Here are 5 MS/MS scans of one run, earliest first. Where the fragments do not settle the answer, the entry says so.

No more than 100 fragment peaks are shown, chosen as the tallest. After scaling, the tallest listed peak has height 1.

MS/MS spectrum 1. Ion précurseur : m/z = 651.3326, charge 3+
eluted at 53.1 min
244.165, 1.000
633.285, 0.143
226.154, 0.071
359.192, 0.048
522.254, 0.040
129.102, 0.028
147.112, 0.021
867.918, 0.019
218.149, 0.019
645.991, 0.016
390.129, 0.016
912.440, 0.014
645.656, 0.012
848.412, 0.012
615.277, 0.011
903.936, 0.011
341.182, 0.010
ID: KQEQDQIRN(deam)EHIVDAK (weak); else KQEQDQ(deam)IRNEHIVDAK (very weak); else KQEQ(deam)DQIRNEHIVDAK (very weak)
The site of the modification is ambiguous.
Observed mass: 1950.976 Da
Fragment assignments under the best match: 129.102 is y1-H2O; 147.112 is y1; 218.149 is y2; 645.656 is precursor-NH3 3+; 645.991 is precursor-NH3 3+ isotope; 848.412 is y14 2+; 867.918 is b14 2+; 903.936 is y15-NH3 2+; 912.440 is y15 2+

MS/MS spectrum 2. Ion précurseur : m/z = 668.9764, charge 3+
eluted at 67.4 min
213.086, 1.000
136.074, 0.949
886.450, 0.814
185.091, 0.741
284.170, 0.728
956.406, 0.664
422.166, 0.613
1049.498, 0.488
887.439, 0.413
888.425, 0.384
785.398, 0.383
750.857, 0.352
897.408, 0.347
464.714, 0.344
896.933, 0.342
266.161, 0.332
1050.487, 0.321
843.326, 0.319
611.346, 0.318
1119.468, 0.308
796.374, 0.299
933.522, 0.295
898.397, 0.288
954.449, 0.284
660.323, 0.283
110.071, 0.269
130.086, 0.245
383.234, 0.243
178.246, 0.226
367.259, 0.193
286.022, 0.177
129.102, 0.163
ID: [+26.0157]-ADYESHNLYTC[+71.0371]EVVHK (very weak)
Observed mass: 2003.907 Da
Fragment assignments: 110.071 is imm H; 129.102 is y1-H2O; 130.086 is y1-NH3; 136.074 is imm Y; 185.091 is a2; 213.086 is b2; 266.161 is y2-H2O; 284.170 is y2; 383.234 is y3; 422.166 is b7 2+; 611.346 is y5; 750.857 is y12 2+; 785.398 is y6; 843.326 is b7; 886.450 is y7; 896.933 is y14 2+; 954.449 is y15 2+; 956.406 is b8; 1049.498 is y8; 1119.468 is b9

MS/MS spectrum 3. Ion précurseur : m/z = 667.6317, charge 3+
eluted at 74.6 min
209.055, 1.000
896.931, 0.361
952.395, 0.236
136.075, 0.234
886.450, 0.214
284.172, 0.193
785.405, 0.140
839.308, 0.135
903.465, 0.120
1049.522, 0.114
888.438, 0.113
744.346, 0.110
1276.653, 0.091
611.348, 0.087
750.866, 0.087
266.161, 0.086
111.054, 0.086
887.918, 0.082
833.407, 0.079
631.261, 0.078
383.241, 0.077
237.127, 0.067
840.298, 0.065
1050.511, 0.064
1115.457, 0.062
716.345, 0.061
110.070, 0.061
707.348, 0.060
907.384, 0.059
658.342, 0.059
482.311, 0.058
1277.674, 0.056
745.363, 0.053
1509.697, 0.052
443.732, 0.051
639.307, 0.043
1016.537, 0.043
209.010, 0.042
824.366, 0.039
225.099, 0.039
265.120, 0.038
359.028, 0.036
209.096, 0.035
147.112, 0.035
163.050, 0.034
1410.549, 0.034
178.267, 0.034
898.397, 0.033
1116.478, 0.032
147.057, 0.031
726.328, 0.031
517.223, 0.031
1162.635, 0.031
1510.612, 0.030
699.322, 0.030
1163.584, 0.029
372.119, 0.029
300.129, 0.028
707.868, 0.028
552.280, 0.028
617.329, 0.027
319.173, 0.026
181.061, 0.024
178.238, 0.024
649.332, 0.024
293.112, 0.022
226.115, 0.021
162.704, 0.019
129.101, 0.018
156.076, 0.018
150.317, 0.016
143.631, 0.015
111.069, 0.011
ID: ADYESHNLYTC(pam)EVVHK plus a sodium ion in place of a proton (+21.982 Da), site not determined (weak)
Observed mass: 1999.873 Da
Fragment assignments: 110.070 is imm H; 136.075 is imm Y; 147.112 is y1; 181.061 is a2; 209.055 is b2; 225.099 is int(SH); 237.127 is int(YT-CO); 265.120 is int(YT); 266.161 is y2-H2O; 284.172 is y2; 372.119 is b3; 383.241 is y3; 443.732 is y7 2+; 482.311 is y4; 611.348 is y5; 707.348 is y11 2+; 750.866 is y12 2+; 785.405 is y6; 839.308 is b7; 886.450 is y7; 887.918 is y14-H2O 2+; 896.931 is y14 2+; 952.395 is b8; 1049.522 is y8; 1115.457 is b9; 1276.653 is y10

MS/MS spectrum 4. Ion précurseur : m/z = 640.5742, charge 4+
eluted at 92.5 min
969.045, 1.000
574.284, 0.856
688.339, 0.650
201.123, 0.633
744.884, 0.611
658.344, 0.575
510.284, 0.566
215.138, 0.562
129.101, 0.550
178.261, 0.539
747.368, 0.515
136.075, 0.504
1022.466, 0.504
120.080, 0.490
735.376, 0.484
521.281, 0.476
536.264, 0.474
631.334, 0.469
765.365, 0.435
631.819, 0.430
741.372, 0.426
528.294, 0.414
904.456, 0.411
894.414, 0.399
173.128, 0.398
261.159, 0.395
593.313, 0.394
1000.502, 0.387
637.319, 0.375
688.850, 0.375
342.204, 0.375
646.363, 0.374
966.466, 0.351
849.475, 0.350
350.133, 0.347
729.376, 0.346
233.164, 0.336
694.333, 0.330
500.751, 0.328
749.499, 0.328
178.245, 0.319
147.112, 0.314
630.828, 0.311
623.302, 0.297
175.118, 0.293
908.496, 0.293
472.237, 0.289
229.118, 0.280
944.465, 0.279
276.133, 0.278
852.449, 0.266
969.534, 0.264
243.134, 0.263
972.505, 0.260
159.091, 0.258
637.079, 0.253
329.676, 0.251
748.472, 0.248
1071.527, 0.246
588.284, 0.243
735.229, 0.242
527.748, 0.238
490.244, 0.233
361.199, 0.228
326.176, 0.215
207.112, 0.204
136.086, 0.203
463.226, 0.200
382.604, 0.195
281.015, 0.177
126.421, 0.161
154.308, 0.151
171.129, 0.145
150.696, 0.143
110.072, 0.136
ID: LKDNHATYQLDLFS(fo)GVAHGFAAR (weak)
Observed mass: 2558.268 Da
Fragment assignments: 110.072 is imm H; 120.080 is imm F; 136.075 is imm Y; 175.118 is y1; 276.133 is int(GFA); 329.676 is y6 2+; 342.204 is int(LDL); 463.226 is b8-H2O 2+; 472.237 is b8 2+; 500.751 is y10 2+; 521.281 is y5; 527.748 is b9-NH3 2+; 536.264 is b9 2+; 574.284 is y11 2+; 630.828 is y12 2+; 631.334 is y12 2+ isotope; 658.344 is y6; 688.339 is y13 2+; 729.376 is y7; 744.884 is y14 2+; 1000.502 is y10; 1071.527 is b9

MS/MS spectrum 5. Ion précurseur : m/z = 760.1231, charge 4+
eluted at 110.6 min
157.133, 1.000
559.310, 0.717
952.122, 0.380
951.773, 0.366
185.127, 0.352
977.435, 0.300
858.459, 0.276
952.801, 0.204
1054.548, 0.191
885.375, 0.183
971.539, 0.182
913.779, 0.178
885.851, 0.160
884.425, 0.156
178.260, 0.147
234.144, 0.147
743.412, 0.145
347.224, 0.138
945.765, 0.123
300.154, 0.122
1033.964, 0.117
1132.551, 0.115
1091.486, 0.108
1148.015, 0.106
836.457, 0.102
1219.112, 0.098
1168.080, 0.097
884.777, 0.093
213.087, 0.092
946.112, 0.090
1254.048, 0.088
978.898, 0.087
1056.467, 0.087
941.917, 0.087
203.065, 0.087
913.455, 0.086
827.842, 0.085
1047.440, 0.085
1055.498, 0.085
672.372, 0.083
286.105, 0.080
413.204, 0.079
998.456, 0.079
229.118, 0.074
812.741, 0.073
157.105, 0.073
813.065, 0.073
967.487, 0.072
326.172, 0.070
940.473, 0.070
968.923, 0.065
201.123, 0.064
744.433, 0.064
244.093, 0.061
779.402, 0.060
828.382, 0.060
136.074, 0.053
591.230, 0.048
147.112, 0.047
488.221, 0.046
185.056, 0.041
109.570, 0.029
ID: AIDSSQTAGYHVDLTIQDLLDAIPDISK plus a calcium ion in place of two protons (+37.947 Da), site not determined (strong)
Observed mass: 3036.463 Da
Fragment assignments: 136.074 is imm Y; 147.112 is y1; 157.133 is a2; 185.056 is int(DS-H2O); 185.127 is b2; 201.123 is int(IS); 203.065 is int(DS); 213.087 is int(PD); 229.118 is int(ID); 234.144 is y2; 244.093 is int(QD); 300.154 is b3; 326.172 is int(IPD); 347.224 is y3; 413.204 is int(PDIS); 559.310 is y5; 743.412 is y7; 812.741 is y22 3+; 858.459 is y8; 884.425 is y24 3+; 913.455 is y25 3+; 951.773 is y26 3+; 968.923 is b18-NH3 2+; 971.539 is y9; 977.435 is b18 2+; 1033.964 is b19 2+; 1132.551 is y20 2+; 1148.015 is b21 2+; 1168.080 is y21 2+

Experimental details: Yeast (Saccharomyces cerevisiae) strains expressing HA-tagged Tom40 or a Tom40-18 variant were compared with a pdr5-deletion strain carrying the empty p426-ADH vector, four replicates each. The design likely probes proteins associated with the mitochondrial outer membrane translocase Tom40. Sample conditions: organism: Saccharomyces cerevisiae. Protein digestion was performed with trypsin. The data were collected using HCD fragmentation.